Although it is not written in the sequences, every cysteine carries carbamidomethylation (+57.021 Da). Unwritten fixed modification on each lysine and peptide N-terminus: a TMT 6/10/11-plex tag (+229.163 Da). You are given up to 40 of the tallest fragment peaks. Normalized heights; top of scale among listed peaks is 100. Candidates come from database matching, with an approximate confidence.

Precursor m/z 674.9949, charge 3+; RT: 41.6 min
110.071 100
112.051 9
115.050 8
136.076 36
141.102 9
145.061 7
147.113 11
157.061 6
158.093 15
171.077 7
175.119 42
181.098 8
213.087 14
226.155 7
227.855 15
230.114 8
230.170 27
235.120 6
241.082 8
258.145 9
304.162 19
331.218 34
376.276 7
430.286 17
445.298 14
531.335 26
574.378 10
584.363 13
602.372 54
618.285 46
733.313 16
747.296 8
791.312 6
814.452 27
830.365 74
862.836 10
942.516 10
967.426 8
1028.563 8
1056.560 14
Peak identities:
175.119	y1
304.162	y2
618.285	y5
733.313	y6
830.365	y7
967.426	y8
331.218	b1
430.286	b2
531.335	b3
602.372	b4
814.452	b6
942.516	b7
1056.560	b8
158.093	y1-17
584.363	b4-18
574.378	a4
1028.563	a8
213.087	int(PD)
235.120	int(HP)
110.071	immonium H
230.170	whole tag
Top hit: TVTAPDQNHPDGQEER
Match confidence: firm
Mass error: +1.1 ppm | Protein match: Presenilin homolog (Psn, O02194) | Position in protein: 438-453 | Measured neutral mass: 2021.963 Da

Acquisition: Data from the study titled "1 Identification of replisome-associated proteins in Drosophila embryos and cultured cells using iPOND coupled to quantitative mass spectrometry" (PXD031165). The sample under study is from Drosophila melanogaster. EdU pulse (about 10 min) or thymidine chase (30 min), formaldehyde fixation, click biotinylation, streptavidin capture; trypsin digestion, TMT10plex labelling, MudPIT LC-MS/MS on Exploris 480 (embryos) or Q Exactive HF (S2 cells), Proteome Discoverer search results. Sample details: extract: iPOND streptavidin pull-down of EdU-labelled nascent chromatin; multiplexed conditions: EdU pulse and thymidine chase replicates. Enzymatic digestion was performed using trypsin. Fragmentation used: HCD.